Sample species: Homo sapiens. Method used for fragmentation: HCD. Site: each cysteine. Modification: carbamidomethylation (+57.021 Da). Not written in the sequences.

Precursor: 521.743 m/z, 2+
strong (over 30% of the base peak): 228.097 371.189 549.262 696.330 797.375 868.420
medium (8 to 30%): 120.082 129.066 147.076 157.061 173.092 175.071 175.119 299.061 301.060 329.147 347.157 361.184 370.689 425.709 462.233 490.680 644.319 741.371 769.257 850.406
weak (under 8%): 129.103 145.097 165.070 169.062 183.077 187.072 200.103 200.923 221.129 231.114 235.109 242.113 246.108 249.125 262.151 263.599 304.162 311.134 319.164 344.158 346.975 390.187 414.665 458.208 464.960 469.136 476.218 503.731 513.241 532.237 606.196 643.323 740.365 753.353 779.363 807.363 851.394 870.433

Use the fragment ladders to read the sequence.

Precursor m/z 521.743 at 2+ works out to 1041.471 Da neutral mass.

y series, read from the C-terminus, beginning at water plus a proton (19.018):
y1 175.119: +156.101 = R
y2 304.162: +129.043 = E
y3 361.184: +57.022 = G
y4 462.233: +101.049 = T
y5 549.262: +87.029 = S
y6 696.330: +147.068 = F
y7 797.375: +101.045 = T
y8 868.420: +71.045 = A
Gap between the last y ion and the whole peptide (MH+): 174.06 = a mass that would fit S + S

We read the b series from the N-terminus, starting from a proton (1.007):
b2 175.071: +174.064 = a mass that would fit S + S
b3 246.108: +71.037 = A
b4 347.157: +101.049 = T

What the steps support is <gap 174.064>ATFSTGER; they leave the rest open.

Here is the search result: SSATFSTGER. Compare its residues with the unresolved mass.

174.064 = SS (calculated 174.064)
Calculated mass 1041.473 Da; observed 1041.471 Da.

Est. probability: 99%
Peaks accounted for:
175.119  y1
304.162  y2
361.184  y3
462.233  y4
549.262  y5
696.330  y6
797.375  y7
868.420  y8
175.071  b2
246.108  b3
347.157  b4
344.158  y3-NH3
532.237  y5-NH3
779.363  y7-H2O
390.187  y7-H2O++
850.406  y8-H2O
851.394  y8-NH3
425.709  y8-H2O++
157.061  b2-H2O
228.097  b3-H2O
329.147  b4-H2O
476.218  b5-H2O
147.076  a2
319.164  a4
145.097  internal AT-CO
169.062  internal GE-H2O
173.092  internal AT
187.072  internal GE
221.129  internal TF-CO
231.114  internal TF-H2O
235.109  internal FS
249.125  internal TF
120.082  F immonium